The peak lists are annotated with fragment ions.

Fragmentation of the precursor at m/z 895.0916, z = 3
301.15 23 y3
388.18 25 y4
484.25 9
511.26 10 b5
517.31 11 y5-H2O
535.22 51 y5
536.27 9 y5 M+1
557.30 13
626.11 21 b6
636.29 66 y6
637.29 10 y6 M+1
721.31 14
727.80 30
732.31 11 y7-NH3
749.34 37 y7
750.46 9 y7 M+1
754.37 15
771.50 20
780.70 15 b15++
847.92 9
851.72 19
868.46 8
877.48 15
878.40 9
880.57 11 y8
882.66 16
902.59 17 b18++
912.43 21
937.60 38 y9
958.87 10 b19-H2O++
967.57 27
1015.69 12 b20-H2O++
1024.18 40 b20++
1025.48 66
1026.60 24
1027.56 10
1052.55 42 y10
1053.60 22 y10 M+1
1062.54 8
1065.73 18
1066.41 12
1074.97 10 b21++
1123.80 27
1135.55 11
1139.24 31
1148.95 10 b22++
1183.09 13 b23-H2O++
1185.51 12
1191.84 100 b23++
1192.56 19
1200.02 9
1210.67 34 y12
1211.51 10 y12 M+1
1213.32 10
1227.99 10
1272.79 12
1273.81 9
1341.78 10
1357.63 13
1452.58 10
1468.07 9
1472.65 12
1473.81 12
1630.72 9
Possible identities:
  LPSNVDQ[Deamidated]SALSC[Carbamidomethyl]SLSADGMLTFSGPK - unlikely
  LPSNVDQSALSC[Carbamidomethyl]SLSADGMLTFSGPK via the M+1 peak - unlikely
A deamidated peptide is hard to tell from a heavier isotope of the unmodified one.
Measured neutral mass: 2682.253 Da

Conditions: The sample under study is from Rattus norvegicus. Experimental condition: strain: Brown Norway; material: retina. The protein sample was treated with trypsin for digestion. Analysis was carried out on LTQ Orbitrap Velos. Expect fragment mass errors of up to 0.5 m/z.